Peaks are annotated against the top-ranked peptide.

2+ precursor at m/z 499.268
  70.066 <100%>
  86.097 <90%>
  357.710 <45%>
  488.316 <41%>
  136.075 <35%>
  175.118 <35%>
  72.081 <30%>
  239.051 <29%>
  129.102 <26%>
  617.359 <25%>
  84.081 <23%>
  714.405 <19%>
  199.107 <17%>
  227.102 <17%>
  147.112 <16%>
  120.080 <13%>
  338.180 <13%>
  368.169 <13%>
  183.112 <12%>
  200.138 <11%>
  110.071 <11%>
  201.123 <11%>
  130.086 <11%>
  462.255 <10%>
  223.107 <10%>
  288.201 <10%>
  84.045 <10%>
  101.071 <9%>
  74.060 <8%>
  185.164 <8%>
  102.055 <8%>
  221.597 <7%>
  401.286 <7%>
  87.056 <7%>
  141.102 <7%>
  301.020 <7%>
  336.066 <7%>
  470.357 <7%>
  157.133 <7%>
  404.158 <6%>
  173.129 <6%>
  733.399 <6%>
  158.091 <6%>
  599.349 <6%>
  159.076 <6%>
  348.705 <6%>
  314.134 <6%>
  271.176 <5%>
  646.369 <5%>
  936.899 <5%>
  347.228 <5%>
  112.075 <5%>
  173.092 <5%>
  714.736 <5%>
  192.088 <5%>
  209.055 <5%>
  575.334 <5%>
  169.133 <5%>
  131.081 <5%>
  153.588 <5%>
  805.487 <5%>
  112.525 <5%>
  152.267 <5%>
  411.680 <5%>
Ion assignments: 70.07: imm P | 74.06: imm T | 84.05: a(1) | 86.10: imm L/I | 101.07: imm Q | 102.06: imm E | 158.09: y(1)-NH3 | 173.09: internal TA | 173.13: internal SL-CO | 175.12: y(1) | 183.11: internal SL-H2O | 199.11: internal PE-CO | 201.12: internal SL | 227.10: internal PE | 271.18: y(2)-NH3 | 288.20: y(2) | 314.13: internal PES | 348.71: y(6)-H2O++ | 357.71: y(6)++ | 401.29: y(3) | 488.32: y(4) | 599.35: y(5)-H2O | 617.36: y(5) | 714.41: y(6)
Candidates:
1. [-17.0265]-QTAPESLLR (confidence 99%)
Molecular formula: C43H72N12O15
Theoretical neutral mass: 996.5240 Da
Matched intensity: 56%
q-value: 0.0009
Organism: Nitrospira moscoviensis
Residues the ladder does not order: Q1-A3

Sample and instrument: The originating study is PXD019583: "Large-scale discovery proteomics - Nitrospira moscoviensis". This one is from Nitrospira moscoviensis. Conditions of this sample: run type: fraction series; strain: M-1; genome: NZ_CP011801.1; material: cells; medium: NOB mineral salts medium with nitrite; setting: membrane bioreactor, steady state; extract: soluble protein fraction, high pH reversed-phase fractionated; fraction: high pH fraction 3. For digestion, trypsin was used. For these measurements the instrument was Q Exactive.